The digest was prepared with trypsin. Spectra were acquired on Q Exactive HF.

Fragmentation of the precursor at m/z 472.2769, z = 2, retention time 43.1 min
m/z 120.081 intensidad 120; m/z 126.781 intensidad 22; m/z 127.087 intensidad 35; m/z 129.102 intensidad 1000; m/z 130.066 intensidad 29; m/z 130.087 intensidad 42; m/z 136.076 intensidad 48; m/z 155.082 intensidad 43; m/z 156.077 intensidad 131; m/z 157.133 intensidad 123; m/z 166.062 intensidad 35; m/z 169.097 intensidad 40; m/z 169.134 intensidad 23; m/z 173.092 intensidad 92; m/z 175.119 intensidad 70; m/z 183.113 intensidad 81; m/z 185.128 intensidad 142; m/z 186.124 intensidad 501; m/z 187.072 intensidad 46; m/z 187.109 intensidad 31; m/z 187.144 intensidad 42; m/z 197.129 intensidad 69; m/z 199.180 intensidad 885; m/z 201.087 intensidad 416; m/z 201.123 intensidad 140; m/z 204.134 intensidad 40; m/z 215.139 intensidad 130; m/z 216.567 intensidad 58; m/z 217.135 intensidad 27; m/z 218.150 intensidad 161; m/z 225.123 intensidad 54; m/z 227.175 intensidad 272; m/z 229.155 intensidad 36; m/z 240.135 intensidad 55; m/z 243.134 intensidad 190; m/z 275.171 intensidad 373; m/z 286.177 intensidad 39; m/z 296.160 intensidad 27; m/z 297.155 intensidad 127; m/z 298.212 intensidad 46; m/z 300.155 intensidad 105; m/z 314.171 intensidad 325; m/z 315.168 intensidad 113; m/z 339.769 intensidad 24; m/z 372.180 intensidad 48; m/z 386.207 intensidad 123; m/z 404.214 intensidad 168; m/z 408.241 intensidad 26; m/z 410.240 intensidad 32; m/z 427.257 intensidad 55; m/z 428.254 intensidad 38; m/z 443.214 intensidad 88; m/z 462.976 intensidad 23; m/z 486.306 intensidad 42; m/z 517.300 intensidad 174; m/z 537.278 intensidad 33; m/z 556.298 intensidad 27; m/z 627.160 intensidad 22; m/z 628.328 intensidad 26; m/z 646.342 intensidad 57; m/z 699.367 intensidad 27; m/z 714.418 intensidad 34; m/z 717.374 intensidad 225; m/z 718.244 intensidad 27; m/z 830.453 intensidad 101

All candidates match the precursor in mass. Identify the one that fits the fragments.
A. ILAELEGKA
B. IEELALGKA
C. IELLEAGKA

The answer is A. A count of matched b and y ions gives 10 for A, 6 for B and 4 for C.

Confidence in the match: 99%
Annotation:
a_2 199.180
y_2-NH3 201.123
y_2 218.150
b_2 227.175
y_3 275.171
internal LAE-H2O 296.160
internal EGK-H2O 297.155
b_3 298.212
internal LEG 300.155
internal LAE 314.171
internal EGK 315.168
y_4-H2O 386.207
y_4 404.214
b_4 427.257
internal AELE 443.214
y_5 517.300
y_6-H2O 628.328
y_6 646.342
y_7-H2O 699.367
y_7 717.374
y_8 830.453